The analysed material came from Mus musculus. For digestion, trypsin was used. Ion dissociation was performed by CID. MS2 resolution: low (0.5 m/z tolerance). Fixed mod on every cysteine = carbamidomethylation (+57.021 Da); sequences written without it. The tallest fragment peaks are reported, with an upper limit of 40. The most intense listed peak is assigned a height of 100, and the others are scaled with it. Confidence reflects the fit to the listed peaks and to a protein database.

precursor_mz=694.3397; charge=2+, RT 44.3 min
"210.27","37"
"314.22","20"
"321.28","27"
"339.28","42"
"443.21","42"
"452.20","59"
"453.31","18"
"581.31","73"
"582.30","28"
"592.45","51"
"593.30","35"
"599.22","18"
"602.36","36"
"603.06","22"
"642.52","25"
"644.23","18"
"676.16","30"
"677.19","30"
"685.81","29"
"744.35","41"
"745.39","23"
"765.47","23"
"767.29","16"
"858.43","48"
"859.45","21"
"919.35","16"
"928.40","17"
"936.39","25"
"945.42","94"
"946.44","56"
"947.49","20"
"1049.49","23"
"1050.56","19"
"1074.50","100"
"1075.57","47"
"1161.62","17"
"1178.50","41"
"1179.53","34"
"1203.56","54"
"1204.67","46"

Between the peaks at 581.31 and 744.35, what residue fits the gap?
Observed difference: 163.04. Matching residue: tyrosine (Y). Residue mass: 163.06.

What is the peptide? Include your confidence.
ALEESNYELEGK[+6.0201]
How sure: 99%

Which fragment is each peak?
210.27 -> y2+, 314.22 -> b3+, 339.28 -> y3+, 443.21 -> b4+, 452.20 -> y4+, 453.31 -> y4+ isotope, 581.31 -> y5+, 582.30 -> y5+ isotope, 602.36 -> y10++, 644.23 -> b6+, 744.35 -> y6+, 745.39 -> y6+ isotope, 858.43 -> y7+, 859.45 -> y7+ isotope, 919.35 -> b8-NH3+, 928.40 -> y8-NH3+, 936.39 -> b8+, 945.42 -> y8+, 946.44 -> y8+ isotope, 1049.49 -> b9+, 1050.56 -> b9+ isotope, 1074.50 -> y9+, 1075.57 -> y9+ isotope, 1178.50 -> b10+, 1179.53 -> b10+ isotope, 1203.56 -> y10+, 1204.67 -> y10+ isotope

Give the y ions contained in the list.
y2, y3, y4, y5, y6, y7, y8, y9 and y10.

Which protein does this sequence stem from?
Keratin, type I cytoskeletal 10 (Krt10, P02535), residues 164 to 175; the same sequence is also encoded elsewhere (other genes: 1).

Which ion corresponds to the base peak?
mz=1074.50; ion=y9+; description=the last 9 residues (ESNYELEGK), charge 1+